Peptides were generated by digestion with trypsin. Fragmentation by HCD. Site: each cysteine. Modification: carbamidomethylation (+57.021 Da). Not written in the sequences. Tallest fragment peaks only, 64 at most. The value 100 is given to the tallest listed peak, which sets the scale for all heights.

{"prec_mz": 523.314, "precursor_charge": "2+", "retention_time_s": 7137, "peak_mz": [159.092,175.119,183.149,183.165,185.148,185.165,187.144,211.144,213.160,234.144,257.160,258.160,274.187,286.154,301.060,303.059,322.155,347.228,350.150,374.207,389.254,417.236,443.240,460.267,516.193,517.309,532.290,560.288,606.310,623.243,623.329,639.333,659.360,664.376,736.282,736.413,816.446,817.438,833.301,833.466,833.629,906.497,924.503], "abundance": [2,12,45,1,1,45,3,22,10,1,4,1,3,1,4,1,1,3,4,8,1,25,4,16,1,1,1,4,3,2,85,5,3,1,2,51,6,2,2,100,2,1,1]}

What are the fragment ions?
y1 +R (175.119), y2 +V (274.187), y3 +W (460.267), y4 +Y (623.329), y5 +L (736.413), y6 +P (833.466), y6++ (417.236), b2 +IV (213.160), y2-NH3 (257.160), y3-NH3 (443.240), y6-NH3 (816.446), a2 (185.165), internal PL-CO (183.149), internal PL (211.144), internal WV-CO (258.160), internal WV (286.154), internal YW-CO (322.155), internal YW (350.150), internal PLY (374.207), internal PLYW (560.288), imm W (159.092)

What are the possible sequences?
IVPLYWVR
Match probability: 0.99
Other contenders: none

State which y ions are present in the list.
y1, y2, y3, y4, y5 and y6.

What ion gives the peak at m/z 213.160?
For m/z 213.160, the assignment is b2: the first 2 residues (IV), charge 1+.

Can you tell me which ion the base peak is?
The ion at m/z 833.466 is y6, corresponding to the last 6 residues (PLYWVR), charge 1+.

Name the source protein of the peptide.
cytochrome-c oxidase (AZI87_00640, A0A162GCR4, Bdellovibrio bacteriovorus), residues 434 to 441 (shared; other genes: 3).